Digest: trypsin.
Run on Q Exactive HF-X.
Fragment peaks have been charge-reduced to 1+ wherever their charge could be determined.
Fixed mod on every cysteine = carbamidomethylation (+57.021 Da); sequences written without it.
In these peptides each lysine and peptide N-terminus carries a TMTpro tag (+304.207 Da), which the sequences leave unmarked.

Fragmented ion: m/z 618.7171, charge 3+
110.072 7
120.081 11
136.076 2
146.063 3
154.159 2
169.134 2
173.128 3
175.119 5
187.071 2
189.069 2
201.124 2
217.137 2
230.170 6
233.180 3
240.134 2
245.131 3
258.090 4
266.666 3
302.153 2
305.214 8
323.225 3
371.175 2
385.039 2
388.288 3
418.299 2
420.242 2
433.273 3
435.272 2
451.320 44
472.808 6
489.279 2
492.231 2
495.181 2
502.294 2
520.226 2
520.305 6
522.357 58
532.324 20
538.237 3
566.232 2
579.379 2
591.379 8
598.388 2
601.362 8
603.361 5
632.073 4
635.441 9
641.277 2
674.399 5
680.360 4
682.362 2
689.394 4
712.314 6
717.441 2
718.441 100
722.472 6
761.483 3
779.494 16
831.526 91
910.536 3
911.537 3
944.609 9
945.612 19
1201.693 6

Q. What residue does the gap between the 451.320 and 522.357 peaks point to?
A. The two peaks differ by 71.037; this matches alanine (A), residue mass 71.037.

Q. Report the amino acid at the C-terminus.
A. Lysine (K).

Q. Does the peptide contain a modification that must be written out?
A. No, none to report.

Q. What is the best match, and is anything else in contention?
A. QSVVILMGSLAK [99%]

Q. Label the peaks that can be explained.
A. 451.320 [y1]; 522.357 [y2]; 635.441 [y3]; 722.472 [y4]; 779.494 [y5]; 910.536 [y6]; 433.273 [b1]; 520.305 [b2]; 718.441 [b4]; 831.526 [b5]; 944.609 [b6]; 761.483 [y5-H2O]; 502.294 [b2-H2O]; 601.362 [b3-H2O]; 1201.693 [b9-H2O]; 591.379 [a3]; 173.128 [internal SL-CO]; 189.069 [internal MG]; 201.124 [internal SL]; 217.137 [internal LM-CO]; 245.131 [internal LM]; 302.153 [internal LMG]; 305.214 [whole tag]

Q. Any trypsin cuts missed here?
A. There are none.

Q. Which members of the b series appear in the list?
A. b1, b2, b4, b5 and b6.

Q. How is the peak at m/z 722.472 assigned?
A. For m/z 722.472, the assignment is y4: the last 4 residues (SLAK), charge 1+.

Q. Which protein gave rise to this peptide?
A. EIF-2-alpha kinase activator GCN1 (GCN1, A0A9F2WDM8), residues 1336 to 1347.